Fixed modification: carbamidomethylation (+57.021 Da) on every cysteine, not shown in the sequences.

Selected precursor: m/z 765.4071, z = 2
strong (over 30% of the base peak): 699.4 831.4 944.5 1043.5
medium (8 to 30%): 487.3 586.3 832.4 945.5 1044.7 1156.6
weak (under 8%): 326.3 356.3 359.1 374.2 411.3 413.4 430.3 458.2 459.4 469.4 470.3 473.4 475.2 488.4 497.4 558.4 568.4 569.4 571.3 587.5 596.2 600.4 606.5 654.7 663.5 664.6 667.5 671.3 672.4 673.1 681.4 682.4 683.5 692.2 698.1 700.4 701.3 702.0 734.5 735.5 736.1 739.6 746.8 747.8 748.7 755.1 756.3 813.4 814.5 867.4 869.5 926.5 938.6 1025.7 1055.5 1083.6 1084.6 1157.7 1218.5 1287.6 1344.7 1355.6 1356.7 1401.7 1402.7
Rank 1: KGGMIVLPAGMYHR
Probability: 99%
Modified residues: none
Chemical formula: C68H112N20O16S2
Theoretical neutral mass: 1528.8007 Da
Explained intensity: 83%
Bond coverage: 9 of 13
Residues whose order the peaks leave open: G2-M4, G10-Y12
Interpreted peaks: 663.5 -> y5, 734.5 -> y6, 831.4 -> y7, 944.5 -> y8, 1043.5 -> y9, 1156.6 -> y10, 1401.7 -> y13, 374.2 -> b4, 487.3 -> b5, 586.3 -> b6, 699.4 -> b7, 867.4 -> b9, 1218.5 -> b12, 1355.6 -> b13, 458.2 -> y3-NH3, 681.4 -> b7-H2O, 459.4 -> a5, 558.4 -> a6, 671.3 -> a7, 756.3 -> precursor-H2O++, 488.4 -> b5 iso1, 587.5 -> b6 iso1, 664.6 -> y5 iso1, 700.4 -> b7 iso1, 832.4 -> y7 iso1, 945.5 -> y8 iso1, 1044.7 -> y9 iso1, 1157.7 -> y10 iso1, 1356.7 -> b13 iso1, 1402.7 -> y13 iso1

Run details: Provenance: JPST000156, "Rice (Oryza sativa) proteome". The biological source of the sample is Oryza sativa. Conditions of this sample: material: undifferentiated cultured cells; extract: tryptic digest. The enzyme used for digestion was trypsin. Instrument for these spectra: LTQ Orbitrap. Expect fragment mass errors of up to 0.5 m/z.